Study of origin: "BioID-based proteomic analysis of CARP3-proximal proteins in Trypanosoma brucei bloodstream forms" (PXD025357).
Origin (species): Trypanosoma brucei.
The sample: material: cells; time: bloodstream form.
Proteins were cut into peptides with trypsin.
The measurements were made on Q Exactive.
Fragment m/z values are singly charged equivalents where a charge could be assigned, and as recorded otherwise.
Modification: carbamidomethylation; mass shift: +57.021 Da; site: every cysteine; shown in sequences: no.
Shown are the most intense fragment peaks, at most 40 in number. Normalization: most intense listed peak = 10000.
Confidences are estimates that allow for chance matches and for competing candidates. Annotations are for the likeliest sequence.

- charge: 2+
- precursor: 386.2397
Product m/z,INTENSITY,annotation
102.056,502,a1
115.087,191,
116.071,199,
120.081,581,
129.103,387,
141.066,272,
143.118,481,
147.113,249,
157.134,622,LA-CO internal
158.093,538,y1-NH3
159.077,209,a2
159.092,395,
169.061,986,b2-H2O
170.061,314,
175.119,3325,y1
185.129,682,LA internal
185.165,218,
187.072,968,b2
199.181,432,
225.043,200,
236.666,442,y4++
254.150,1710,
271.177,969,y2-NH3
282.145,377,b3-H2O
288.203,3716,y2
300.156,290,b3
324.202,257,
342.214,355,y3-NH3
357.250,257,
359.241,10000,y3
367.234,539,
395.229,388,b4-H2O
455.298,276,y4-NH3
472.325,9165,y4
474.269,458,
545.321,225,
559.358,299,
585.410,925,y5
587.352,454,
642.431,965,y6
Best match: EGILALR (99%)
Mods: none | Molecular formula: C34H62N10O10 | Calculated mass: 770.4650 Da | Error: -0.2 ppm | Cleavages seen: 6 of 6 | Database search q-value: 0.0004 | Protein match: T-complex protein 1, zeta subunit, putative (Tb11.02.0750, Q386I7) | Protein positions: 314-320 | Order not fixed by the main ion series: none